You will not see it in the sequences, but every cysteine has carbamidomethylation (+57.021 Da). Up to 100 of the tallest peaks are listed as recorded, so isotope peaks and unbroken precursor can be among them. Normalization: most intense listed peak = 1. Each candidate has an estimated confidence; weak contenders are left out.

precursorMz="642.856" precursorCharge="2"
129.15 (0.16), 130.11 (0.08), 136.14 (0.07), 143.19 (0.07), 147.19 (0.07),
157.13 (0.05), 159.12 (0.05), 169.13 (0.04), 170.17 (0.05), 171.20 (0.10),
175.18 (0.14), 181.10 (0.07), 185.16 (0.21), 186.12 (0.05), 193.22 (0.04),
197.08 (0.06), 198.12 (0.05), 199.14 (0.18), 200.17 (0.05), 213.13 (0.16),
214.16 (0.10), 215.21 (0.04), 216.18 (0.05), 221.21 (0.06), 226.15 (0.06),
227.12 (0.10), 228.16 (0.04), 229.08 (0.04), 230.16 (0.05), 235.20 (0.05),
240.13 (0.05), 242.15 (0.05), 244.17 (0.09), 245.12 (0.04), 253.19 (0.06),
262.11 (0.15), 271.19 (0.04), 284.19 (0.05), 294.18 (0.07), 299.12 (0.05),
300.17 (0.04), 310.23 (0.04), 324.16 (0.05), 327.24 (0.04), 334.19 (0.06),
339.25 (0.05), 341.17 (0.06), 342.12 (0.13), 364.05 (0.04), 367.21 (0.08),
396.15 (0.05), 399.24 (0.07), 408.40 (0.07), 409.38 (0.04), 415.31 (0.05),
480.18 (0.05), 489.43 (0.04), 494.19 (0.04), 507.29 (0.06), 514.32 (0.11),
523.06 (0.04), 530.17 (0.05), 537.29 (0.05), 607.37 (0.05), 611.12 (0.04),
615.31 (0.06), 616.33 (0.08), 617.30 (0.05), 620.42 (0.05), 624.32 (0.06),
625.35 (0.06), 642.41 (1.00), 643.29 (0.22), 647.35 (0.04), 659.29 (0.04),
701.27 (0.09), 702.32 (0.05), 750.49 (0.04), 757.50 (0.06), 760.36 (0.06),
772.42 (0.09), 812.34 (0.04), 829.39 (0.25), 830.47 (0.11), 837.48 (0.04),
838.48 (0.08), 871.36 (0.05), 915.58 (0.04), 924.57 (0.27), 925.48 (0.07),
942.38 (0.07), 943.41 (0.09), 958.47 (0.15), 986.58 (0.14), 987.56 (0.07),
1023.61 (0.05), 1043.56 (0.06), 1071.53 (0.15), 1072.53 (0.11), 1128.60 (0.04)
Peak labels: 129.15 b2; 986.58 y9; 987.56 y9 isotope; 408.40 y3; 147.19 y1; 294.18 y2; 507.29 y4; 1043.56 y10; 760.36 b9-18; 757.50 y6; 299.12 b4; 242.15 b3; 607.37 y12^2+; 620.42 y5; 915.58 y8; 271.19 a4; 647.35 b8-18
Peptide candidates:
1) AGIGASAHLVNFK (confidence 0.90)
Molecular formula: C58H93N17O16; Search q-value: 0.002; Species: Homo sapiens; Observed mass: 1283.697 Da

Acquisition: The sample analysed here came from Homo sapiens. The sample: run type: fraction series; strain: HCCLM3; material: cultured cells; health: hepatocellular carcinoma; medium: DMEM with 10% fetal bovine serum; extract: whole-cell lysate tryptic peptides, high-pH reversed-phase fractionated; fraction: 5. The sample was digested using trypsin. Note that the data were acquired on Q Exactive HF with HCD fragmentation. The fragment scans are low resolution (about ±0.5 m/z).